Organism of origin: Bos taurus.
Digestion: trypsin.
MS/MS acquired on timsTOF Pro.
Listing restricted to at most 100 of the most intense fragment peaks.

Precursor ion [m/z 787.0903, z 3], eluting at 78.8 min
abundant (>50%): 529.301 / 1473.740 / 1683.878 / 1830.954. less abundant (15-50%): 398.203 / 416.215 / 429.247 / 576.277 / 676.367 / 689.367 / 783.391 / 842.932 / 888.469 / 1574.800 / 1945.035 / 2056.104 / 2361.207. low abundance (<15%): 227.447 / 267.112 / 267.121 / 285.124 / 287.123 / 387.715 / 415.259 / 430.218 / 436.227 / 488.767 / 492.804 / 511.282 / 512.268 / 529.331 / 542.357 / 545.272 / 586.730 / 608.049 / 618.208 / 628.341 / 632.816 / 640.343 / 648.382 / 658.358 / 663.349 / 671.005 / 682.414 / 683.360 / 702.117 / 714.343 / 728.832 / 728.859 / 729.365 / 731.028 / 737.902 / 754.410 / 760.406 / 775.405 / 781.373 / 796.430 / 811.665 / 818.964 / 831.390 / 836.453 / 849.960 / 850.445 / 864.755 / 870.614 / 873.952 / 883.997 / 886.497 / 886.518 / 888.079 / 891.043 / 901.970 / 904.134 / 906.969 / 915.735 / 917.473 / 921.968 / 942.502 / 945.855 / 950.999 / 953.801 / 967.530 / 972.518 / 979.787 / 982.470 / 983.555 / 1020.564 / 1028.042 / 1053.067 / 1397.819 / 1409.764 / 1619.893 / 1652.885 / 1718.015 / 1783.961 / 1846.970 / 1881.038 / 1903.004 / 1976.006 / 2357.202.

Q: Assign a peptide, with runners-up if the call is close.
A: NSTIIFPLPIDM[+15.9949]LQAIM[+15.9949]GPKQ
Posterior probability: 0.99

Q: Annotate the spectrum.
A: 285.124 [b3-H2O+]; 398.203 [b4-H2O+]; 415.259 [int STII]; 416.215 [b4+]; 429.247 [y4+]; 436.227 [y8-NH3++]; 511.282 [b5-H2O+]; 512.268 [b5-NH3+]; 529.301 [b5+]; 576.277 [y5+]; 658.358 [b6-H2O+]; 676.367 [b6+]; 689.367 [y6+]; 728.859 [y13-NH3++]; 729.365 [y13-NH3++ 13C]; 760.406 [y7+]; 886.497 [b8+]; 888.469 [y8+]; 906.969 [y16-H2O++]; 972.518 [y17++]; 983.555 [b9+]; 1020.564 [y18-NH3++]; 1473.740 [y13+]; 1619.893 [y15-CH4SO+]; 1652.885 [b15-H2O+]; 1683.878 [y15+]; 1783.961 [b16+]; 1830.954 [y16+]